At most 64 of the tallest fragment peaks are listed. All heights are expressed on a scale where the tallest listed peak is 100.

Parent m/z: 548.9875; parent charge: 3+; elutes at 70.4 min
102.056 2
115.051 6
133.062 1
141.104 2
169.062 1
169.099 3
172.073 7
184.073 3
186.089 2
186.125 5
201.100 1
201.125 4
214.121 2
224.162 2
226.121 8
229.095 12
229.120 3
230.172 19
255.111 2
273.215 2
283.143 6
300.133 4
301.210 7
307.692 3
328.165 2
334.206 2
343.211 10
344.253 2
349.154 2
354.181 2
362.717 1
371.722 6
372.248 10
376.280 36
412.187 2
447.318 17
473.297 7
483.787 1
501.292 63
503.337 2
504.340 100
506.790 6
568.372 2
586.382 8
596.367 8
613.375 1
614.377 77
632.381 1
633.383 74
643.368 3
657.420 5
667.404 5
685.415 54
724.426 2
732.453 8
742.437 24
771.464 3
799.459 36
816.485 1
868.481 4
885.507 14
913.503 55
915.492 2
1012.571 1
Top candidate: (tmt)-AAELAGGNVEGAK(tmt) (confidence 0.99)
Mods: a TMT 6/10/11-plex tag on the N-terminus and a TMT 6/10/11-plex tag on K13 | Mass error: +9.6 ppm | Share of listed intensity explained: 89% | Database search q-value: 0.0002 | Protein match: Large ribosomal subunit protein uL18 (rplR, B8G1Y2) | Residues: 65-77 | Organism: Desulfitobacterium hafniense | Stretches of unproven order: none
Identified fragments: 102.056 [imm E], 115.051 [internal-GG], 172.073 [internal-GN], 186.089 [internal-AGG], 186.125 [internal-NV-CO], 201.125 [internal-VE-CO], 214.121 [internal-NV], 224.162 [y2(2+)], 229.095 [internal-GGN], 229.120 [internal-VE], 230.172 [intact tag], 273.215 [a1], 300.133 [internal-AGGN], 301.210 [b1], 328.165 [internal-GGNV], 344.253 [a2], 372.248 [b2], 376.280 [y1], 447.318 [y2], 473.297 [a3], 501.292 [b3], 504.340 [y3], 586.382 [a4], 596.367 [b4-H2O], 614.377 [b4], 633.383 [y4], 657.420 [a5], 667.404 [b5-H2O], 685.415 [b5], 724.426 [b6-H2O], 732.453 [y5], 742.437 [b6], 771.464 [a7], 799.459 [b7], 885.507 [y7-H2O], 913.503 [b8], 1012.571 [b9]

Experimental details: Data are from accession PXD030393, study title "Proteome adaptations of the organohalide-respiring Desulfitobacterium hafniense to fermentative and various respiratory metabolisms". The biological source of the sample is Desulfitobacterium hafniense DCB-2. Desulfitobacterium hafniense strain DCB-2 was grown in six conditions (pyruvate fermentation and five respiratory combinations of electron donors: pyruvate, lactate, H2; and acceptors: fumarate, the organohalide 3-chloro-4-hydroxyphenylacetate) to identify proteins linked to each energy metabolism. Triplicate cultures (18 samples) were split over two TMT10plex sets with a pooled bridge channel, each set fractionated into 12 OFF-Gel fractions. Conditions of this sample: strain: DCB-2; material: cells; extract: OFF-Gel peptide fraction; fraction: 02. Protein digestion was performed with trypsin. Fragmentation was carried out by HCD, with Orbitrap Fusion Lumos as the instrument.